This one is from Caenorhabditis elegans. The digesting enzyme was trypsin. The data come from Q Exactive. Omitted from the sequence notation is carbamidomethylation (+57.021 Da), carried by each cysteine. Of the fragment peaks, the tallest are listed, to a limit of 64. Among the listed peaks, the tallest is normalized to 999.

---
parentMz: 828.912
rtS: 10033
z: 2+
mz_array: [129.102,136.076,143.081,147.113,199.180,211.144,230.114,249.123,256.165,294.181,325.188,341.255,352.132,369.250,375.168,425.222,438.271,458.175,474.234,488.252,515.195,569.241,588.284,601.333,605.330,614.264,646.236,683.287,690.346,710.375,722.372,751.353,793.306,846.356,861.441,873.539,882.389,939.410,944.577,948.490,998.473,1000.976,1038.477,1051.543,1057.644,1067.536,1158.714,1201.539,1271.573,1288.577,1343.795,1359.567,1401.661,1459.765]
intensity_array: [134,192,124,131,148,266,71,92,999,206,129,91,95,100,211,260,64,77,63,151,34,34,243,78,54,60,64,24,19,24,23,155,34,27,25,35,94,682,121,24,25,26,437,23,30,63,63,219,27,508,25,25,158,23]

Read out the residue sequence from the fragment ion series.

At charge 2+, a precursor m/z of 828.912 gives a neutral mass of 1655.809 Da.

Starting from water plus a proton (19.018), the y series reads from the C-terminus:
y1 147.113: +128.095 = K
y2 294.181: +147.068 = F
y3 425.222: +131.041 = M
y4 588.284: +163.062 = Y
y5 751.353: +163.069 = Y
y6 882.389: +131.036 = M
y7 939.410: +57.021 = G
y8 1038.477: +99.067 = V
y9 1201.539: +163.062 = Y
y10 1288.577: +87.038 = S
y11 1401.661: +113.084 = L/I
Taking the last y ion from MH+ leaves 255.16 = a mass that would fit R + V

b series read N-terminus first; origin at a proton (1.007):
b2 143.081: +142.074 = possibly A + A
b3 256.165: +113.084 = L/I
b4 369.250: +113.085 = L/I

These singly charged ions give only part of the sequence: [gap 142.074]LLSYVGMYYMFK. L stands for leucine or isoleucine, which have the same mass.

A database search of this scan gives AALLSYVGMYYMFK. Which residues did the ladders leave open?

- AA: calculated 142.074, observed 142.074
The peptide's calculated mass is 1655.809 Da.

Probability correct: 99%
Interpreted peaks: y(1)+ 147.113, y(2)+ 294.181, y(3)+ 425.222, y(4)+ 588.284, y(5)+ 751.353, y(6)+ 882.389, y(7)+ 939.410, y(8)+ 1038.477, y(9)+ 1201.539, y(10)+ 1288.577, y(11)+ 1401.661, b(2)+ 143.081, b(3)+ 256.165, b(4)+ 369.250, y(1)-H2O+ 129.102, b(5)-H2O+ 438.271, b(6)-H2O+ 601.333, a(4)+ 341.255, internal-GMY 352.132, internal-MYY 458.175, internal-GMYY 515.195, immonium Y 136.076